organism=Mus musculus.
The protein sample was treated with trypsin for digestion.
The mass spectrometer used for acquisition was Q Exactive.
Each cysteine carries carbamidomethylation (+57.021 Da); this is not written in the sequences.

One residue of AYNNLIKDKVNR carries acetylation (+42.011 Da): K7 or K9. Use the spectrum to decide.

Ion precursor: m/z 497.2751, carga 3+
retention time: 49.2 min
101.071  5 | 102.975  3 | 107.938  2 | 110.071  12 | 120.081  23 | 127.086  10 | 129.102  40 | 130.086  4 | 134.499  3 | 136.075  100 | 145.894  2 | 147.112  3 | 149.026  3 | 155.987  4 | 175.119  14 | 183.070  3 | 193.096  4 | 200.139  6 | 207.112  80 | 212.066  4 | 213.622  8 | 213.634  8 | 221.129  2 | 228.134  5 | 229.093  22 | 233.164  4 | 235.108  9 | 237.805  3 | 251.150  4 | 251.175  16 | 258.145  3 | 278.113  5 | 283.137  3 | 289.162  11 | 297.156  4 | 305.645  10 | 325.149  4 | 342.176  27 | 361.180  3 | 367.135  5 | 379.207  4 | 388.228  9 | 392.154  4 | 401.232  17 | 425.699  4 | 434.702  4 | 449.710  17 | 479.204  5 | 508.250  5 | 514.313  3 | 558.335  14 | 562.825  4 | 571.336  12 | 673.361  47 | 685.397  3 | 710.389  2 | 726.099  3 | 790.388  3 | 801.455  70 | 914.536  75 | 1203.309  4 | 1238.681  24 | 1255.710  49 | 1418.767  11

Result: site K9, AYNNLIKDK(+42.01)VNR. Putting the modification on K9 matches y4 at 558.335 and y5 at 673.361; putting it on K7 does not.

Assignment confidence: very strong
Assignments: 136.075: imm(Y), 175.119: y1, 200.139: NL-CO internal, 207.112: a2, 228.134: NL internal, 229.093: NN internal, 235.108: b2, 278.113: YN internal, 289.162: y2, 342.176: NNL internal, 388.228: y3, 392.154: YNN internal, 401.232: y6 2+, 514.313: y8 2+, 558.335: y4, 562.825: y9-NH3 2+, 571.336: y9 2+, 673.361: y5, 801.455: y6, 914.536: y7, 1238.681: y10-NH3, 1255.710: y10, 1418.767: y11